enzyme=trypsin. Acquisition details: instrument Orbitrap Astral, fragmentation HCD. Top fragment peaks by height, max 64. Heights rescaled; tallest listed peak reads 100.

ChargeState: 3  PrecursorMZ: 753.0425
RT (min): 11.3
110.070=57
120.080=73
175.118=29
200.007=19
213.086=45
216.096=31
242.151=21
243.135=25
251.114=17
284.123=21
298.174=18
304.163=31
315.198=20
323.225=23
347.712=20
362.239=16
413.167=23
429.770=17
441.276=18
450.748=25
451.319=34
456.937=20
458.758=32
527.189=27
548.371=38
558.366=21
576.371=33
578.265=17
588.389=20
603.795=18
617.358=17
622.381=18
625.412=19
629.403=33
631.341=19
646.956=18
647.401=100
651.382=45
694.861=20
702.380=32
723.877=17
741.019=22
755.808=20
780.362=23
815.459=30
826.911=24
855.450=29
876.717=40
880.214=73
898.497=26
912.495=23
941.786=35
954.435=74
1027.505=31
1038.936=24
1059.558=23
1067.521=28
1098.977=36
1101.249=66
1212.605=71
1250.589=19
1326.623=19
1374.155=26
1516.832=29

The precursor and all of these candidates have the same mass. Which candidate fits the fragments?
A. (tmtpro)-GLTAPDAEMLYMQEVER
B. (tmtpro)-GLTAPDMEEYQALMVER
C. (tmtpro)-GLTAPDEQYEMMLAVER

(A)

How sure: very strong
Fragment matches:
y1	175.118
y2	304.163
y7	954.435
y8	1067.521
b1	362.239
b3	576.371
b4	647.401
b8	1059.558
b3-H2O	558.366
b4-H2O	629.403
b7-H2O	912.495
a3	548.371
internal-APD	284.123
internal-PDAE	413.167